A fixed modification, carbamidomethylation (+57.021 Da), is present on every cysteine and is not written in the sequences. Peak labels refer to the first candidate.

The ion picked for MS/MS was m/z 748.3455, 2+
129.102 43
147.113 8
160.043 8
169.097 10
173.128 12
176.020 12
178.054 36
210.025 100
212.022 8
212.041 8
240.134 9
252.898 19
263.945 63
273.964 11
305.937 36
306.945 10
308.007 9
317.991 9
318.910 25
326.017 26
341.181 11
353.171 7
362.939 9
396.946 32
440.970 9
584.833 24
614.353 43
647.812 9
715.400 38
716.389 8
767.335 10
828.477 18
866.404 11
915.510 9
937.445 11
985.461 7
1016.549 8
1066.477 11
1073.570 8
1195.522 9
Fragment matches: {"y1": 147.113, "y6": 767.335, "y7": 866.404, "y8": 937.445, "y9": 1066.477, "y10": 1195.522, "y1-H2O": 129.102}
Rank 1: DGKEEAVTWDSMK (90%)
PTMs: none | Formula: C63H98N16O24S | Error: +6.9 ppm | Matched intensity: 14% | Measured neutral mass: 1494.676 Da

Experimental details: The specimen is from Pseudomonas aeruginosa PAO1. Sample conditions: strain: PAO1; material: cell lysate; medium: iron-starvation medium. Enzyme: trypsin. Note that the instrument was Q Exactive.